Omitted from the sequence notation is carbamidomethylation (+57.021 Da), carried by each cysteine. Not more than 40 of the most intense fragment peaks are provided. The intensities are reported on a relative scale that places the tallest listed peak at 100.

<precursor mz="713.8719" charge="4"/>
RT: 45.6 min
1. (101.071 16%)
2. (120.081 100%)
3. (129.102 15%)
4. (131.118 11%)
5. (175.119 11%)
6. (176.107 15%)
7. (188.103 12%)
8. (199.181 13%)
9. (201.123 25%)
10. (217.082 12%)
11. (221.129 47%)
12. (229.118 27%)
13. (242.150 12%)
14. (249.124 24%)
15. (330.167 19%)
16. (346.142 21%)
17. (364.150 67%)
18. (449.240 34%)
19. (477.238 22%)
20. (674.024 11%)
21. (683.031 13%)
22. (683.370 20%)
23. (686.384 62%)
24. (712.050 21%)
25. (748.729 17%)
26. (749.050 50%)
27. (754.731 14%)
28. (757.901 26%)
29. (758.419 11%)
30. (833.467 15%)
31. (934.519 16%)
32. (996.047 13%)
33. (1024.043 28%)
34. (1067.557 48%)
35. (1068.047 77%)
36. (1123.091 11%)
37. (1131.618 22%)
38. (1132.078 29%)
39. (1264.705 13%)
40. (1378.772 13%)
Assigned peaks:
101.07,Imm-Q
120.08,Imm-F
175.12,y1
201.12,DL-CO internal
217.08,TD internal
221.13,a2
229.12,DL internal
242.15,IQ internal
249.12,b2
330.17,TDL internal
346.14,b3-H2O
364.15,b3
449.24,a4
477.24,b4
683.03,y18(3+)
683.37,y18(3+) M+1
686.38,y6
712.05,y19(3+)
754.73,y20(3+)
757.90,y13(2+)
833.47,y7
934.52,y8
1024.04,y18(2+)
1067.56,y19(2+)
1123.09,b20-H2O(2+)
1131.62,y10-H2O
1132.08,b20(2+)
Candidate: FTDLIQSGSFQLHLDSKTFPAETIR at M+1, probable
Elemental formula: C129H199N33O40; Monoisotopic mass: 2850.4552 Da; Explained intensity: 74%; Bonds covered: 12 of 24; Observed mass: 2851.458 Da (M+1 peak)

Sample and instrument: Sample organism: Homo sapiens. Enzyme used for proteolysis: trypsin. How were the ions fragmented? By HCD.